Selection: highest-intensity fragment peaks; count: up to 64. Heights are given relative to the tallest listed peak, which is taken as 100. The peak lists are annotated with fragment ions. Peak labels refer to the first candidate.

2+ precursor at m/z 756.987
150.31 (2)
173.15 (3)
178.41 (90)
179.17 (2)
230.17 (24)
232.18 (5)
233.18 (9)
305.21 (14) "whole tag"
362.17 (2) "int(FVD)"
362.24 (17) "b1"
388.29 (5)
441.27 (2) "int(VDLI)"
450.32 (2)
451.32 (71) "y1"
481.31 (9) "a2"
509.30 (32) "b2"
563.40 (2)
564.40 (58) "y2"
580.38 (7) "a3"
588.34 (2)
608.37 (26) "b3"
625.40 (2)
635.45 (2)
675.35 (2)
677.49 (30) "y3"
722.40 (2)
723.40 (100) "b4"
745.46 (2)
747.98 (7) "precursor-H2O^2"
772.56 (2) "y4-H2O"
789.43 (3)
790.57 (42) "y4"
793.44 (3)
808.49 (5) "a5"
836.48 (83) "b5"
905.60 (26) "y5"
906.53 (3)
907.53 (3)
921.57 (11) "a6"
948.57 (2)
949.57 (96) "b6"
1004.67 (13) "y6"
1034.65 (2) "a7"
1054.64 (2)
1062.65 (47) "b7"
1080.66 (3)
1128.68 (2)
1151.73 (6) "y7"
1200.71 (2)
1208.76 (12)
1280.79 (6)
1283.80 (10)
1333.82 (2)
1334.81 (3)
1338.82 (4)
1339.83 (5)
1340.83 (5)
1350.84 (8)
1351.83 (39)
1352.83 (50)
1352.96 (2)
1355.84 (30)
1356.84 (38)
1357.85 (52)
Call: (tmtpro)-GFVDLIIK(tmtpro) (0.99)
Protein's organism: Homo sapiens
Precursor neutral mass: 1511.959 Da
Order not shown by the fragments: none

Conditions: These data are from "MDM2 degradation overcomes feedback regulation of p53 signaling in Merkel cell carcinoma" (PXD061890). Sample origin: Homo sapiens. Proteolysis: trypsin. How were the spectra acquired? On Orbitrap Fusion Lumos, using HCD.